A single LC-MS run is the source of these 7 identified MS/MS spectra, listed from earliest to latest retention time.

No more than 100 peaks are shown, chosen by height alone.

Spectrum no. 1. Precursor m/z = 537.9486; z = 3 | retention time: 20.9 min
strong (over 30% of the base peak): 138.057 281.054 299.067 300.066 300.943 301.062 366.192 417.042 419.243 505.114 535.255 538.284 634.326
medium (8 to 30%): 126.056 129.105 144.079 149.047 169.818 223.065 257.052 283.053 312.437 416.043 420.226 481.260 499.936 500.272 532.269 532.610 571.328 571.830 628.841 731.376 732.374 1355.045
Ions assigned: 144.08 a2, 366.19 y7(2+), 420.23 y4, 499.94 y15(3+), 500.27 y15(3+) M+1, 532.27 prec-NH3(3+), 535.26 y5, 571.33 y11(2+), 571.83 y11(2+) M+1, 628.84 y12(2+), 634.33 y6, 731.38 y7, 732.37 y7 M+1
Candidates, best first: {"NGPSDGPKKPVDSTGR": "90%"}
Mods: none
Calculated mass: 1610.8012 Da
Protein match: Stress response regulator gls24 homolog (CKN69_00100, A0A7Z8G6Y4)
Residues: 148-163
Protein's organism: Carnobacterium divergens
Measured neutral mass: 1610.824 Da

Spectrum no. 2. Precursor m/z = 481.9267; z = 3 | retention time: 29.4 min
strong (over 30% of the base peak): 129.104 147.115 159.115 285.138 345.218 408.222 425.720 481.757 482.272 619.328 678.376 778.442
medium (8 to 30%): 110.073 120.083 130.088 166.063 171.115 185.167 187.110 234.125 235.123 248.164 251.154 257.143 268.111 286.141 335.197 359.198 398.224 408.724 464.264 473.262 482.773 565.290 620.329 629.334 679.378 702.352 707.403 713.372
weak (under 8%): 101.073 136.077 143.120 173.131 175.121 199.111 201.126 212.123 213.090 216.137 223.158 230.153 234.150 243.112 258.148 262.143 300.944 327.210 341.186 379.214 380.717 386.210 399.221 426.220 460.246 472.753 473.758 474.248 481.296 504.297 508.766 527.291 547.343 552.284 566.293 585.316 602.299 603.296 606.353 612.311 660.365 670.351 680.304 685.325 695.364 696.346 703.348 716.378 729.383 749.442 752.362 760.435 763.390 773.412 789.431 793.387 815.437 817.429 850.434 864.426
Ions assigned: 101.07 Q immonium, 129.10 y1-H2O, 130.09 y1-NH3, 147.12 y1, 216.14 a2, 262.14 y2, 341.19 y3-H2O, 359.20 y3, 399.22 y7-H2O(2+), 408.22 y7(2+), 408.72 y7(2+) M+1, 460.25 y4, 612.31 b6-NH3, 629.33 b6, 685.33 y6-NH3, 702.35 y6, 815.44 y7
Candidates, best first: {"DKVSQAINQTPDK": "99%"}
Mods: none
Calculated mass: 1442.7365 Da
Protein match: Flavocytochrome c (CKN69_03050, A0A5F0MG62)
Residues: 338-350
Protein's organism: Carnobacterium divergens
Measured neutral mass: 1442.758 Da
Probably mixed in: FHITETSK (2+, m/z 481.76): 234.15 y2, 285.14 b2, 335.20 y3, 398.22 b3, 565.29 y5, 678.38 y6

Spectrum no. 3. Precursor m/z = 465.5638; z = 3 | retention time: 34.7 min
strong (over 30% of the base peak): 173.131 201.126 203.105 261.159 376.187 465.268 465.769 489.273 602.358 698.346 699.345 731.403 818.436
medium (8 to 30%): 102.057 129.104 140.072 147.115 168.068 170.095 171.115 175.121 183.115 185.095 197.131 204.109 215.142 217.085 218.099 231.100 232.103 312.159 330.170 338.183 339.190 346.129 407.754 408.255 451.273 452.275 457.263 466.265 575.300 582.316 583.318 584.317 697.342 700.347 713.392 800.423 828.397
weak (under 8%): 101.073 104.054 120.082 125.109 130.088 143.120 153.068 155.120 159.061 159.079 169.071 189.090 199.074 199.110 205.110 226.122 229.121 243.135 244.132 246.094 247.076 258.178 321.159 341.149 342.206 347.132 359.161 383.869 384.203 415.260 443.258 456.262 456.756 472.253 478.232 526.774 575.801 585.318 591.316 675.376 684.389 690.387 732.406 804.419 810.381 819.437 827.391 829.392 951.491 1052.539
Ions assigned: 102.06 E immonium, 104.05 M immonium, 120.08 F immonium, 129.10 y1-H2O, 130.09 y1-NH3, 147.12 y1, 203.11 y3(2+), 218.10 a2, 246.09 b2, 383.87 y10(3+), 384.20 y10(3+) M+1, 526.77 y9(2+), 575.30 y10(2+), 575.80 y10(2+) M+1, 675.38 y6, 804.42 y7, 951.49 y8, 1052.54 y9
Candidates, best first: {"NMPTFEAAKEEK": "90%"}
Mods: none
Calculated mass: 1393.6548 Da
Protein match: Tyrosine--tRNA ligase (tyrS, A0A2R8A3N8)
Residues: 341-352
Protein's organism: Carnobacterium divergens
Measured neutral mass: 1393.670 Da
Probably mixed in: LSEIIDNK (2+, m/z 466.27): 201.13 b2, 261.16 y2, 330.17 b3, 376.19 y3, 443.26 b4, 489.27 y4, 602.36 y5, 731.40 y6, 818.44 y7

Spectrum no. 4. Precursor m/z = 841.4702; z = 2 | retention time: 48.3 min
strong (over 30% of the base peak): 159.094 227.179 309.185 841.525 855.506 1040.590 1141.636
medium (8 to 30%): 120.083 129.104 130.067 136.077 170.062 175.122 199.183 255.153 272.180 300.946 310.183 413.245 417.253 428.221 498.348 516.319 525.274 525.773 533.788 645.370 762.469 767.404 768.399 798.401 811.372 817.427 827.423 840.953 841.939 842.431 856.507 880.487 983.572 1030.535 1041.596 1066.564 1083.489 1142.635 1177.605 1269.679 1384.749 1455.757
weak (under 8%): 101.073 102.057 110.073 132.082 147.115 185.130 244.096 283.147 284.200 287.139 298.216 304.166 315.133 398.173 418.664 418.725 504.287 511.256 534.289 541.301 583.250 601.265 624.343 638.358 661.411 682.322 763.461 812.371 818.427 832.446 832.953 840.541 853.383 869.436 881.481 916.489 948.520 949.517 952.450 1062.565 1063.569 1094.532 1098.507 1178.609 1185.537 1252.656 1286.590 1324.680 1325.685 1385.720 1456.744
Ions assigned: 101.07 Q immonium, 102.06 E immonium, 175.12 y1, 199.18 a2, 227.18 b2, 287.14 y2-NH3, 298.22 b3, 304.17 y2, 315.13 int(ADQ), 413.25 b4, 417.25 y3, 428.22 int(LADQ), 516.32 y4, 541.30 b5, 624.34 b6-H2O, 645.37 y5, 827.42 b8, 855.51 y7, 856.51 y7 M+1, 983.57 y8, 1040.59 y9, 1041.60 y9 M+1, 1141.64 y10, 1142.64 y10 M+1, 1252.66 y11-NH3, 1269.68 y11, 1455.76 y13
Candidates, best first: {"ILADQTGQPIEVIER": "99%"}
Mods: none
Calculated mass: 1680.9046 Da
Protein match: ATP-dependent Clp protease proteolytic subunit (clpP, A0A2R7ZYR3)
Residues: 153-167
Protein's organism: Carnobacterium divergens
Measured neutral mass: 1680.926 Da

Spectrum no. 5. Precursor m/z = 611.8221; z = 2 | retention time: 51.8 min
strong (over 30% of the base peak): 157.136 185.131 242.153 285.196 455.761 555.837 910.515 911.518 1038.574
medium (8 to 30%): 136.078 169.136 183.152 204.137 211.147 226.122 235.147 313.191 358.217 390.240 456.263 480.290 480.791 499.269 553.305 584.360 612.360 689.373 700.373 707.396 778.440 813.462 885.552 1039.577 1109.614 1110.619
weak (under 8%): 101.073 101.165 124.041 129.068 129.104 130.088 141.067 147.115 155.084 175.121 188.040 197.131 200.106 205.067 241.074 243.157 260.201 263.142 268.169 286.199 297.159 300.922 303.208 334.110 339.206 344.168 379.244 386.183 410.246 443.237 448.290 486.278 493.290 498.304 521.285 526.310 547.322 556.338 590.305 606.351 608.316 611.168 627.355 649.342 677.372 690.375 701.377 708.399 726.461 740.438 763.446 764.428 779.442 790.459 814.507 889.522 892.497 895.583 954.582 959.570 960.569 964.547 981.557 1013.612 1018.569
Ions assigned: 141.07 b2-CH4SO, 175.12 y1, 205.07 b2, 334.11 b3, 677.37 y5, 726.46 y6-CH4SO, 790.46 y6, 889.52 y7, 1018.57 y8
Candidates, best first: {"GM(ox)EVLM(ox)ELIR": "90%"}
Mods: oxidation on M2 and oxidation on M6
Calculated mass: 1221.6097 Da
Protein match: Valine--tRNA ligase (valS, A0AAW8RCY7)
Residues: 725-734
Protein's organism: Carnobacterium divergens
Measured neutral mass: 1221.630 Da
Probably mixed in: IAGAPLFYSVGK (2+, m/z 611.86): 147.12 y1, 185.13 b2, 204.14 y2, 242.15 b3, 303.21 y3, 313.19 b4, 390.24 y4, 410.25 b5, 553.31 y5, 700.37 y6, 813.46 y7, 910.52 y8, 981.56 y9, 1038.57 y10, 1109.61 y11

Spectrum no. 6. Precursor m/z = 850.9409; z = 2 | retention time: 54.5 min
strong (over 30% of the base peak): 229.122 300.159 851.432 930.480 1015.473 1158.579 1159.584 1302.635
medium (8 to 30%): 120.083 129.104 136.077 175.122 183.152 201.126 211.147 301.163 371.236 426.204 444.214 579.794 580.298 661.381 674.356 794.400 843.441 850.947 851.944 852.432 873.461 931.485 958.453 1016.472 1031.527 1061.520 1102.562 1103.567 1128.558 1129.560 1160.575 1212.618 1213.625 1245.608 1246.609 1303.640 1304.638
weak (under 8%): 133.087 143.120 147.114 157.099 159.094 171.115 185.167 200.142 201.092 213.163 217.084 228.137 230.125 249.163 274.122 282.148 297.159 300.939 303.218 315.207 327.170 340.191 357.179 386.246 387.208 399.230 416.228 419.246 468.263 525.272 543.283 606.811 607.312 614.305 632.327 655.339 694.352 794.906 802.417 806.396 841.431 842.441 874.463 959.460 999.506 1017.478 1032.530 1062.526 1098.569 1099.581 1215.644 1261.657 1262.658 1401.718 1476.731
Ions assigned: 129.10 int(VG-CO), 143.12 int(AV-CO), 157.10 int(VG), 171.12 int(AV), 175.12 y1, 201.13 a2, 228.14 int(AVG), 229.12 b2, 230.13 b2 M+1, 282.15 b3-H2O, 300.16 b3, 301.16 b3 M+1, 357.18 int(EAVG), 371.24 a4, 399.23 b4, 419.25 y3, 525.27 b6-H2O, 543.28 b6, 579.79 y10(2+), 580.30 y10(2+) M+1, 614.31 y11-H2O(2+), 661.38 y5, 873.46 y7, 874.46 y7 M+1, 930.48 y8, 931.49 y8 M+1, 1061.52 y9, 1062.53 y9 M+1, 1158.58 y10, 1159.58 y10 M+1, 1245.61 y11, 1246.61 y11 M+1, 1302.64 y12, 1303.64 y12 M+1, 1304.64 y12 M+2, 1401.72 y13
Candidates, best first: {"VEAVGSPMGPDLELMR": "90%"}
Mods: none
Calculated mass: 1699.8273 Da
Protein match: High-affinity heme uptake system protein IsdE (isdE, A0AAW8RE61)
Residues: 74-89
Protein's organism: Carnobacterium divergens
Measured neutral mass: 1699.867 Da

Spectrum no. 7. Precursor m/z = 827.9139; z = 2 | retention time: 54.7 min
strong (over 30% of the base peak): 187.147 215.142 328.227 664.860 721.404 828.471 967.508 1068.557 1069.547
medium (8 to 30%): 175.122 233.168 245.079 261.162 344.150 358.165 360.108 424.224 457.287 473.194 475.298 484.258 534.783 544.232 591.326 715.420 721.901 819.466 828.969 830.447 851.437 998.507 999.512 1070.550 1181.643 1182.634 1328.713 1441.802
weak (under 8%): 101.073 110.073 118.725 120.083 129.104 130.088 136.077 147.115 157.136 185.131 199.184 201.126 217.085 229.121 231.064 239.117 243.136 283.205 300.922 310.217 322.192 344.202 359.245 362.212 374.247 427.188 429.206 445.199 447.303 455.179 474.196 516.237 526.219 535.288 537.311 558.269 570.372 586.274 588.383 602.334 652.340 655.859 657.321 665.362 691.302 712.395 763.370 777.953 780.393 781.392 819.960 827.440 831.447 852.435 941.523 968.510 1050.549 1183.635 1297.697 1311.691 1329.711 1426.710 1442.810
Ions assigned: 101.07 Q immonium, 120.08 F immonium, 129.10 y1-H2O, 130.09 y1-NH3, 136.08 Y immonium, 147.12 y1, 201.13 a2, 229.12 b2, 261.16 y2, 344.15 b3, 358.17 int(DEL), 360.11 int(DDE), 424.22 y3, 429.21 int(DELA), 445.20 a4, 455.18 b4-H2O, 473.19 b4, 474.20 b4 M+1, 537.31 y4, 586.27 b5, 652.34 y5, 657.32 b6, 763.37 y6-NH3, 780.39 y6, 781.39 y6 M+1, 851.44 y7, 852.44 y7 M+1, 998.51 y8, 999.51 y8 M+1, 1069.55 y9, 1070.55 y9 M+1, 1426.71 y12
Candidates, best first: {"IDDELAFAQDLYNK": "99%"}
Mods: none
Calculated mass: 1653.7886 Da
Measured neutral mass: 1653.813 Da
Probably mixed in: TIIFITHDLNEALR (2+, m/z 828.47): 175.12 y1, 215.14 b2, 328.23 b3, 359.25 y3, 475.30 b4, 588.38 b5, 602.33 y5, 715.42 y6, 830.45 y7, 941.52 b8, 967.51 y8, 1068.56 y9, 1181.64 y10, 1297.70 b11, 1328.71 y11, 1441.80 y12

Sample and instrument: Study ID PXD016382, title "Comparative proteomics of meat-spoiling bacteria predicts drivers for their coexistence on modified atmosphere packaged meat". The sample: material: bacterial cells; medium: meat simulation medium; time: exponential growth phase. For digestion, trypsin was used. Which instrument and fragmentation? Q Exactive HF-X and HCD.